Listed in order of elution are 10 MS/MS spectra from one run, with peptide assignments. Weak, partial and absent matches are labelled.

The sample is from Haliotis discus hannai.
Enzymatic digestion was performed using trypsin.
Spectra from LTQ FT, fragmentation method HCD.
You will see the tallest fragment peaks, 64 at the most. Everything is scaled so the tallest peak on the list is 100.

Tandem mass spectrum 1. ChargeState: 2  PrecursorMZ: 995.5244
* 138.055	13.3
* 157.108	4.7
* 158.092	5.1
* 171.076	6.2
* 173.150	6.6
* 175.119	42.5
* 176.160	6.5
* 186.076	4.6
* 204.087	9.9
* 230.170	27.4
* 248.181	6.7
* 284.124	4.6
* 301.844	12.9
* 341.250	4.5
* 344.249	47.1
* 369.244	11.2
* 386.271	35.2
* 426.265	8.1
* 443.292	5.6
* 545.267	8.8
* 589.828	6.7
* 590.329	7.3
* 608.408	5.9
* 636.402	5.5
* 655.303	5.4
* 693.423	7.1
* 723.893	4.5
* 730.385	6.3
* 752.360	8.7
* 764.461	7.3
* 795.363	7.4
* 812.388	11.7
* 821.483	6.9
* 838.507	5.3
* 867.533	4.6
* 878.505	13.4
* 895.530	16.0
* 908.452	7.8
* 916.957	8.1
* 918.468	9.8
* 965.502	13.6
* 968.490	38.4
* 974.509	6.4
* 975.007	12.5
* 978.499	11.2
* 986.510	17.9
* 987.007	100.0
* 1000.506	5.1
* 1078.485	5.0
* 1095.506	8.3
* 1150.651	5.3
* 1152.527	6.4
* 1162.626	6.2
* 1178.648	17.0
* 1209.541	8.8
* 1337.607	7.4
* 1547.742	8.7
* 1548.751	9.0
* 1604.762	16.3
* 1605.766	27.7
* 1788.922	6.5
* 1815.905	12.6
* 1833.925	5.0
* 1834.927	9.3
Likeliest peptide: [+229.1629]-RGPLGAGGP[+15.9949]P[+15.9949]GPP[+15.9949]GPSGER (fair)
Fragment annotation:
157.108: y1-H2O
158.092: y1-NH3
171.076: int(GP[+15.9949])
175.119: y1
230.170: tag ion
284.124: int(GP[+15.9949]P[+15.9949])
386.271: b1
426.265: b2-NH3
443.292: b2
545.267: y5
589.828: b11++
590.329: b11++ isotope
636.402: b4-NH3
693.423: b5-NH3
764.461: b6-NH3
795.363: y8-NH3
812.388: y8
821.483: b7-NH3
838.507: b7
867.533: a8
878.505: b8-NH3
895.530: b8
986.510: p-H2O++
987.007: p-NH3++
1078.485: y11-NH3
1095.506: y11
1150.651: a11
1152.527: y12
1178.648: b11
1209.541: y13
1337.607: y15
1547.742: y17
1548.751: y17 isotope
1604.762: y18
1605.766: y18 isotope
1815.905: b18

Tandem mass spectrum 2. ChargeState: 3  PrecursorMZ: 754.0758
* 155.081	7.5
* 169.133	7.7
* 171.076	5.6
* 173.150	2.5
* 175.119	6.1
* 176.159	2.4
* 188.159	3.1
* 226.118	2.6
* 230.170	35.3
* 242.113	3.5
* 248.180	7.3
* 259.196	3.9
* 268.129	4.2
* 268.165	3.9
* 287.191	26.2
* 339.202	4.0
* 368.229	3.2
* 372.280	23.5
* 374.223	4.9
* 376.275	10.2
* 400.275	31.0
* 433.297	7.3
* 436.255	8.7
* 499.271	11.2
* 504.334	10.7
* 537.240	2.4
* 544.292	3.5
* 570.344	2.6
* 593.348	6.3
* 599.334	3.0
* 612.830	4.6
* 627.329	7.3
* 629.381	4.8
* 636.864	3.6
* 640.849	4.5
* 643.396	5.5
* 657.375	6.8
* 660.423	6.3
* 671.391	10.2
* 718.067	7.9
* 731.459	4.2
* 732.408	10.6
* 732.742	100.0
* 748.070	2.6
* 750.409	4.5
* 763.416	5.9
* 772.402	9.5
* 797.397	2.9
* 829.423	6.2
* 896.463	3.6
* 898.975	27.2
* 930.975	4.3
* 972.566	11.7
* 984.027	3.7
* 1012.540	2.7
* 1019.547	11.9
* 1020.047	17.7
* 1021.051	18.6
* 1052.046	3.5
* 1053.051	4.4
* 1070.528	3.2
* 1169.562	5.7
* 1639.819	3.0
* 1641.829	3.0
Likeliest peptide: [+229.1629]-GLP[+15.9949]GTP[+15.9949]GM[+15.9949]SGRP[+15.9949]GAAGVAGK[+229.1629] (fair)
Fragment annotation:
230.170: tag ion
242.113: int(P[+15.9949]GA)
259.196: a1
287.191: b1
372.280: a2
376.275: y1
400.275: b2
433.297: y2
504.334: y3
570.344: b4
593.348: y11++
636.864: y12++
643.396: y5-NH3
660.423: y5
671.391: b5
731.459: y6
732.742: p-CH4SO+++
748.070: p-H2O+++
898.975: y18-CH4SO++
930.975: y18++
972.566: y9

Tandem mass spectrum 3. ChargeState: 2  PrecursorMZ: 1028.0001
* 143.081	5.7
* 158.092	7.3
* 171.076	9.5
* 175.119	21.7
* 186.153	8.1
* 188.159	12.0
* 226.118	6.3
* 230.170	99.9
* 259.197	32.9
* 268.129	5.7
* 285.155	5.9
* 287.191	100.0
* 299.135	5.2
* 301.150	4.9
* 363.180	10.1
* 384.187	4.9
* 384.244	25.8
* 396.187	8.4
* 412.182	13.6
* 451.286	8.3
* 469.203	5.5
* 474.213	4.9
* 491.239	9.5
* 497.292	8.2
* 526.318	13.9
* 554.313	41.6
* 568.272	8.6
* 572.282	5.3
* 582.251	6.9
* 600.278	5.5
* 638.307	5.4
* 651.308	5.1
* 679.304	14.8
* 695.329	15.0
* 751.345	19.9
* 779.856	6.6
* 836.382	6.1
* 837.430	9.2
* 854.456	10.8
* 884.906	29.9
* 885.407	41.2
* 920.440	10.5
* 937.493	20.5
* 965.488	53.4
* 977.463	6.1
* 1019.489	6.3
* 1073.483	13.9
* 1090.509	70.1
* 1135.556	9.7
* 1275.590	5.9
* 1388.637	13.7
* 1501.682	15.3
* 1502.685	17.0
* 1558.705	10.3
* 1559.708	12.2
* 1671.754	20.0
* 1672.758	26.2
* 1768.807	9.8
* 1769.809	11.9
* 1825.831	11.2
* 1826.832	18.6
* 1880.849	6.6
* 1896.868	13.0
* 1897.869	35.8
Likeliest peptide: [+229.1629]-GPP[+15.9949]GP[+15.9949]P[+15.9949]GQP[+15.9949]GPQGFQGMR (good)
Fragment annotation:
143.081: int(P[+15.9949]G-CO)
158.092: y1-NH3
171.076: int(P[+15.9949]G)
175.119: y1
226.118: int(PQ)
230.170: tag ion
259.197: a1
268.129: int(PP[+15.9949]G)
287.191: b1
299.135: int(P[+15.9949]GQ)
363.180: y3
384.244: b2
396.187: int(QP[+15.9949]GP)
412.182: int(P[+15.9949]P[+15.9949]GQ)
469.203: int(P[+15.9949]GQP[+15.9949]G)
474.213: y4-NH3
491.239: y4
497.292: b3
526.318: a4
554.313: b4
582.251: int(P[+15.9949]GP[+15.9949]P[+15.9949]GQ)
600.278: int(P[+15.9949]GPQGF)
638.307: y5
695.329: y6
751.345: y14++
779.856: y15++
836.382: y16++
837.430: b7
884.906: y17++
885.407: y17++ isotope
920.440: y8
937.493: a8
965.488: b8
977.463: y9
1019.489: p-NH3++
1073.483: y10-NH3
1090.509: y10
1135.556: b10
1275.590: y12
1388.637: y13
1501.682: y14
1502.685: y14 isotope
1558.705: y15
1559.708: y15 isotope
1671.754: y16
1672.758: y16 isotope
1768.807: y17
1769.809: y17 isotope

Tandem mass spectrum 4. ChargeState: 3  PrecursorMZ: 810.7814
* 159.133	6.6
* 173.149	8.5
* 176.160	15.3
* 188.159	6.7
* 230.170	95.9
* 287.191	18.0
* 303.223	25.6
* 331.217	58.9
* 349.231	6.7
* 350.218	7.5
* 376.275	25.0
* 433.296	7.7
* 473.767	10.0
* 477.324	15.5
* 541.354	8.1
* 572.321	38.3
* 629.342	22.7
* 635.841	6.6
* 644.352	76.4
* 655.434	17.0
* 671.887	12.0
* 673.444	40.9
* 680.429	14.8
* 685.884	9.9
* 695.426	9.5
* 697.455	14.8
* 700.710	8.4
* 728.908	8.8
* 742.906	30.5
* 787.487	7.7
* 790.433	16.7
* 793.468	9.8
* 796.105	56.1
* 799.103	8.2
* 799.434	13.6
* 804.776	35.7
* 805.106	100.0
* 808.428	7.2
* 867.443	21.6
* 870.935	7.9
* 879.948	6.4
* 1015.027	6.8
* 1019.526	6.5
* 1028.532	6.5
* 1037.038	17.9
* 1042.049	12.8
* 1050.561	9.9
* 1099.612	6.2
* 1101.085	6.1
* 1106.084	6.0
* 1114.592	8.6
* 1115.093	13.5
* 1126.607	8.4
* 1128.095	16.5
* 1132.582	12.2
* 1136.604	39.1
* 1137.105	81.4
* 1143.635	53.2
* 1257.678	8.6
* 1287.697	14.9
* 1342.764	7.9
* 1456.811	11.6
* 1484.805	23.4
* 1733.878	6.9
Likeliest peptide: no peptide assigned

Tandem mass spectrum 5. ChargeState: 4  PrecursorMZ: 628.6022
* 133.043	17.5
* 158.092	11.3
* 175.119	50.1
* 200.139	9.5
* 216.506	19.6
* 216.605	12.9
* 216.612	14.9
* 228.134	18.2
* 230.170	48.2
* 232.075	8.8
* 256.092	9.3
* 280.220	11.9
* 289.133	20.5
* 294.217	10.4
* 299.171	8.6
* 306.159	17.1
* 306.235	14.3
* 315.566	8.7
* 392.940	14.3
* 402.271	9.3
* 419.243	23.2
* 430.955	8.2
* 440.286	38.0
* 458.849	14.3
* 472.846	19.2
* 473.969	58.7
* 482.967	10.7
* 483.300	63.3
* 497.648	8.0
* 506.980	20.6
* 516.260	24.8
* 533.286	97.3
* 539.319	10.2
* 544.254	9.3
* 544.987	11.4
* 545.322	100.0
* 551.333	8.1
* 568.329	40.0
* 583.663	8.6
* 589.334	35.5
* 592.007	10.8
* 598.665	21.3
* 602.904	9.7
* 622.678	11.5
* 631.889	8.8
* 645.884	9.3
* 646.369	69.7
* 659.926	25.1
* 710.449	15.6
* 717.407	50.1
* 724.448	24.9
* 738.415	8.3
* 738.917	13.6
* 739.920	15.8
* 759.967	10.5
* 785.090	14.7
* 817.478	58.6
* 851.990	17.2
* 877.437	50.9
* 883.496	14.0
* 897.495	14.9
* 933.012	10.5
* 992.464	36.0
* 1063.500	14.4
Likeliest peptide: [+229.1629]-K[+229.1629]K[+229.1629]PYNEADC[+57.0215]AINLMR as its M+1 isotope (firm)
Fragment annotation:
133.043: imm. C(cam)
158.092: y1-NH3
175.119: y1
200.139: int(IN-CO)
228.134: int(IN)
230.170: tag ion
232.075: int(C[+57.0215]A)
289.133: y2-NH3
294.217: b1++
299.171: int(AIN)
306.159: y2
315.566: b2+++
402.271: b4+++
419.243: y3
440.286: b5+++
472.846: b2++
483.300: b6+++
506.980: b7+++
516.260: y4-NH3
533.286: y4
545.322: b8+++
598.665: b9+++
602.904: b4++
646.369: y5
659.926: b5++
717.407: y6
724.448: b6++
759.967: b7++
817.478: b8++
877.437: y7
897.495: b9++
933.012: b10++
992.464: y8
1063.500: y9

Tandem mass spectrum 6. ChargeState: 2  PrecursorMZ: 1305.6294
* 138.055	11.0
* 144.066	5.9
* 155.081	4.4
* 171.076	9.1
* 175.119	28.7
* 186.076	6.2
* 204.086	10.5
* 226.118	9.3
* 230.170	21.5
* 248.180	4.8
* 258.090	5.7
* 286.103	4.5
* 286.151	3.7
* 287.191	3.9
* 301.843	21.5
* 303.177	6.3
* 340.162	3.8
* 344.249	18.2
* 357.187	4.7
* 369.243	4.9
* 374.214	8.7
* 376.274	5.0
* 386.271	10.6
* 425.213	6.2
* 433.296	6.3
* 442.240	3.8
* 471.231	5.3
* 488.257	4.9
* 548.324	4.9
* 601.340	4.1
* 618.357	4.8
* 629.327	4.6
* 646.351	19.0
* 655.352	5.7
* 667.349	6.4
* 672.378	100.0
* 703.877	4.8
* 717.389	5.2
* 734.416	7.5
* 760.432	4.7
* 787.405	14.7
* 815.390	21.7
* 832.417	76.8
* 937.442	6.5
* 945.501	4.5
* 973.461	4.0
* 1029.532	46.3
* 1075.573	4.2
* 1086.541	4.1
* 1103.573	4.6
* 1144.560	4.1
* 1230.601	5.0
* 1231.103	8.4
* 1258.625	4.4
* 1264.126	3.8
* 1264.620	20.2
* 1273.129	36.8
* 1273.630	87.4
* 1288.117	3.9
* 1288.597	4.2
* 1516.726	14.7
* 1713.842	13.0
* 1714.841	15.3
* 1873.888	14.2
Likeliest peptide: [+229.1629]-RMEADISAM[+15.9949]QSDLEDAINAQR as its M+1 isotope (firm)
Fragment annotation:
175.119: y1
230.170: tag ion
286.151: y2-NH3
303.177: y2
357.187: y3-NH3
374.214: y3
386.271: b1
471.231: y4-NH3
488.257: y4
601.340: y5
618.357: a3
629.327: b3-NH3
646.351: b3
655.352: y6-NH3
672.378: y6
717.389: b4
787.405: y7
815.390: b5-NH3
832.417: b5
945.501: b6
1029.532: y9
1075.573: a8
1086.541: b8-NH3
1103.573: b8
1144.560: y10
1273.129: p-CH4SO++
1273.630: p-CH4SO++ isotope
1516.726: b12-CH4SO
1713.842: y16-CH4SO
1714.841: y16-CH4SO isotope
1873.888: b15-CH4SO

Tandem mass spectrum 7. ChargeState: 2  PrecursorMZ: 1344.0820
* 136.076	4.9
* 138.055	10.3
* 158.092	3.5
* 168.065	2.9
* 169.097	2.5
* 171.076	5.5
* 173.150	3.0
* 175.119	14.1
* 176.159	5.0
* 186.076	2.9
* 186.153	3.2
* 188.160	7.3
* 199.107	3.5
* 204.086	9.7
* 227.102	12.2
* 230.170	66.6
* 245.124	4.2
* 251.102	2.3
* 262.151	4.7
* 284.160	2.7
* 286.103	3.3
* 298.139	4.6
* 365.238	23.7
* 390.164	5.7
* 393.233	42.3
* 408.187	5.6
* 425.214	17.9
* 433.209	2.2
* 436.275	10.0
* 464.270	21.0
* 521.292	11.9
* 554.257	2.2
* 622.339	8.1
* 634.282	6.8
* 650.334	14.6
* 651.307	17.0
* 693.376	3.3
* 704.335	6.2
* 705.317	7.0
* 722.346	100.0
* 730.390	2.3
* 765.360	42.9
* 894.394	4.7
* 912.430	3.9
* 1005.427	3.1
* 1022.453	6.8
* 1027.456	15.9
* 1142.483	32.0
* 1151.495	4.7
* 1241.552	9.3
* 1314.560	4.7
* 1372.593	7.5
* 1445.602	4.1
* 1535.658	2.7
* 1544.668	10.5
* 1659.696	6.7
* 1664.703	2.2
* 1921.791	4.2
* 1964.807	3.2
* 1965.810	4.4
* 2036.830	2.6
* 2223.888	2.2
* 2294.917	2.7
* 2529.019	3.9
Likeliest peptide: [+229.1629]-YAGEDFDDVMYEQGDAPEYSR as its M+1 isotope (firm)
Fragment annotation:
136.076: imm. Y
158.092: y1-NH3
169.097: int(AP)
175.119: y1
199.107: int(PE-CO)
227.102: int(PE)
230.170: tag ion
245.124: y2-NH3
251.102: int(YS)
262.151: y2
298.139: int(APE)
365.238: a1
390.164: int(PEY)
393.233: b1
408.187: y3-NH3
425.214: y3
436.275: a2
464.270: b2
521.292: b3
554.257: y4
622.339: a4
634.282: y5-NH3
650.334: b4
651.307: y5
704.335: y6-H2O
705.317: y6-NH3
722.346: y6
765.360: b5
894.394: y8
912.430: b6
1005.427: y9-NH3
1022.453: y9
1027.456: b7
1142.483: b8
1151.495: y10
1241.552: b9
1314.560: y11
1372.593: b10
1445.602: y12
1535.658: b11
1544.668: y13
1659.696: y14
1664.703: b12
1921.791: y16
1964.807: b15
1965.810: b15 isotope
2036.830: y17

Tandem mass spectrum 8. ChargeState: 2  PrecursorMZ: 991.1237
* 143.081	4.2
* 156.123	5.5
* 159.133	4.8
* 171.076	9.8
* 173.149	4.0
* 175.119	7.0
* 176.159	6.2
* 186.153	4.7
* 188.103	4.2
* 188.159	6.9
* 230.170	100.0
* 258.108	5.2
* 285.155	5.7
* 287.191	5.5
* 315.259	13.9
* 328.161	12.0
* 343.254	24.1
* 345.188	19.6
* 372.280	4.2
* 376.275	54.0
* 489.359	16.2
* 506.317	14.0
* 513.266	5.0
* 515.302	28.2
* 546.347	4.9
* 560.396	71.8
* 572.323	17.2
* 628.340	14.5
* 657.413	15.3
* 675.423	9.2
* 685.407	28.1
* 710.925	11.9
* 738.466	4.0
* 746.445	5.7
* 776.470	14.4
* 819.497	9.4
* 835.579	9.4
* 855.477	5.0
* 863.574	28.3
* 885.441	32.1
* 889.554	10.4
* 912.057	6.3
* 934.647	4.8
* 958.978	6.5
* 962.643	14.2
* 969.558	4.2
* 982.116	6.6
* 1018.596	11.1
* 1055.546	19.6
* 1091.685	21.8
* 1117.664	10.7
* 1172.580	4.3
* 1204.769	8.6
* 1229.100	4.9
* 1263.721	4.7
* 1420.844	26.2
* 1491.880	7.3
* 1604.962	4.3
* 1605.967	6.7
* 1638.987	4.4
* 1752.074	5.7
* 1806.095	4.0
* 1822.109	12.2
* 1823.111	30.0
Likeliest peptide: [+229.1629]-LYK[+229.1629]VEITDALK[+229.1629] as its M+1 isotope (firm)
Fragment annotation:
230.170: tag ion
315.259: a1
343.254: b1
376.275: y1
489.359: y2
506.317: b2
546.347: b5++
560.396: y3
657.413: y4-H2O
675.423: y4
710.925: b8++
746.445: b9++
776.470: y5
819.497: y10++
835.579: a3
863.574: b3
889.554: y6
934.647: a4
962.643: b4
982.116: p-NH3++
1018.596: y7
1091.685: b5
1117.664: y8
1204.769: b6
1420.844: b8
1491.880: b9
1604.962: b10
1605.967: b10 isotope

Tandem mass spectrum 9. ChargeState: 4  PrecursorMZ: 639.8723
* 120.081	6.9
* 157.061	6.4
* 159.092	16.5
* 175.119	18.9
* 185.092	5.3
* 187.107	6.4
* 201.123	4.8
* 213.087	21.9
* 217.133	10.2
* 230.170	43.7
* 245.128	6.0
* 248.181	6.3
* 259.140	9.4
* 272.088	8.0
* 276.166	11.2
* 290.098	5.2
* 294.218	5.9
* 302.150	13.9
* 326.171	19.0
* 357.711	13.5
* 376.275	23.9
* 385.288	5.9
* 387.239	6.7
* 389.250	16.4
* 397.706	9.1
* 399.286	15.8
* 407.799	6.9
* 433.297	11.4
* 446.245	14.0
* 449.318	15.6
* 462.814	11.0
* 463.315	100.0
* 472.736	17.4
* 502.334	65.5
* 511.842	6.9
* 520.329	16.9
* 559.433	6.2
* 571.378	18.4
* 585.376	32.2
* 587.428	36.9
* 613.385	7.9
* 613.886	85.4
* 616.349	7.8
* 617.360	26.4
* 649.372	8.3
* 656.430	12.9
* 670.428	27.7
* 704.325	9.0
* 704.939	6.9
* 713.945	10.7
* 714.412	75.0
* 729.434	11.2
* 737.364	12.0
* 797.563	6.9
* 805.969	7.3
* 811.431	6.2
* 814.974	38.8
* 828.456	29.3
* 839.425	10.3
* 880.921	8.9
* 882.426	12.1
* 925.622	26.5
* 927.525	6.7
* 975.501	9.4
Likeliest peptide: [+229.1629]-K[+229.1629]PLQPFGLSSDVNPDIITR as its M+1 isotope (firm)
Fragment annotation:
120.081: imm. F
175.119: y1
185.092: int(PD-CO)
201.123: int(LS)
213.087: int(PD)
217.133: int(PF-CO)
230.170: tag ion
245.128: int(PF)
259.140: y2-NH3
272.088: int(SSD-H2O)
276.166: y2
290.098: int(SSD)
294.218: b1++
302.150: int(PFG)
326.171: int(PDI)
357.711: y6++
389.250: y3
399.286: b3++
463.315: b4++
502.334: y4
511.842: b5++
559.433: a1
585.376: b6++
587.428: b1
613.886: b7++
617.360: y5
670.428: b8++
704.939: b9-H2O++
713.945: b9++
714.412: y6
797.563: b3
805.969: b11-H2O++
811.431: y7-NH3
814.974: b11++
828.456: y7
925.622: b4
927.525: y8

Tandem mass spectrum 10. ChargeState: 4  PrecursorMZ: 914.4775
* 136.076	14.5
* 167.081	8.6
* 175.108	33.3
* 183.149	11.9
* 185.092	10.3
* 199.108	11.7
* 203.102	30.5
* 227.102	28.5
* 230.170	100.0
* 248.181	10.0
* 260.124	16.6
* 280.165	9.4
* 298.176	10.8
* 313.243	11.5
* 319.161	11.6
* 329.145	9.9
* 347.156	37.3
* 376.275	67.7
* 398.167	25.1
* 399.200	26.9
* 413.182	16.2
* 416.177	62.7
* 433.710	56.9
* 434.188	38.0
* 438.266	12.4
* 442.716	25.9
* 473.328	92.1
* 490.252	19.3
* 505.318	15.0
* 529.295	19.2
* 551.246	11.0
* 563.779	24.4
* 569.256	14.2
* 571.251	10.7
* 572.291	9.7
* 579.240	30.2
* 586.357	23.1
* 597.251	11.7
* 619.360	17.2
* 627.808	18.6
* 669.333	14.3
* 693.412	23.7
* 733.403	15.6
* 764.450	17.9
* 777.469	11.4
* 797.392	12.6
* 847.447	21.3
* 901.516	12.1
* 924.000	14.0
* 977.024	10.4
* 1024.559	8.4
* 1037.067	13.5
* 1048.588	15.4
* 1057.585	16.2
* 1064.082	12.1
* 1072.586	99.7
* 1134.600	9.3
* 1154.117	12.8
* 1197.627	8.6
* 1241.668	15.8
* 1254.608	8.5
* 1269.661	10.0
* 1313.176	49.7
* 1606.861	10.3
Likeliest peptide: none found